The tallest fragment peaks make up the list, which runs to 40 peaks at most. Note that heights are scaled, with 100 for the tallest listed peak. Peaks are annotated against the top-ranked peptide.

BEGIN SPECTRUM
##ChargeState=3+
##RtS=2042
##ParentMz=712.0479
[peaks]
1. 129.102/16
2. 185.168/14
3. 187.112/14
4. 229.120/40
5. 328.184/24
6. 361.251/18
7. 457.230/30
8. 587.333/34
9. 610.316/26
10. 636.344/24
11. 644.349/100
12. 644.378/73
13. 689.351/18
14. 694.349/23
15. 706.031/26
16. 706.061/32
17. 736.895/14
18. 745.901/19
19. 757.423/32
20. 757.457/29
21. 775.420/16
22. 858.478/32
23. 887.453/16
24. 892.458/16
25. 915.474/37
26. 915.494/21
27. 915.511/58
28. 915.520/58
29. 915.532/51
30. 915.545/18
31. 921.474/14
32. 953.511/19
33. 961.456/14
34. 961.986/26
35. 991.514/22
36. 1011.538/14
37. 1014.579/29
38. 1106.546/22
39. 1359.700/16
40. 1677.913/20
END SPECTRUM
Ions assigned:
361.251  y3
587.333  y5
644.349  y6
757.457  y7
858.478  y8
915.511  y9
1014.579  y10
775.420  y14(2+)
1677.913  y15
953.511  y17(2+)
229.120  b2
328.184  b3
457.230  b4
610.316  b10(2+)
689.351  b12(2+)
745.901  b13(2+)
887.453  b16(2+)
129.102  y1-H2O
1359.700  b12-H2O
736.895  b13-H2O(2+)
706.061  p-H2O(3+)
Putative peptide: IDVEKFKEMVGTIGPETIK 99%
Modified residues: none | Molecular formula: C96H160N22O30S | Intensity explained: 54% | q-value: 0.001 | Neutral mass: 2133.122 Da

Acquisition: The sample is from Opisthorchis viverrini. Experimental condition: material: 120k extracellular vesicles from adult worm excretory/secretory products; medium: RPMI 1640 with 1% glucose; extract: surface peptides (trypsin shaving). Protein cleavage by trypsin. The data come from TripleTOF 6600.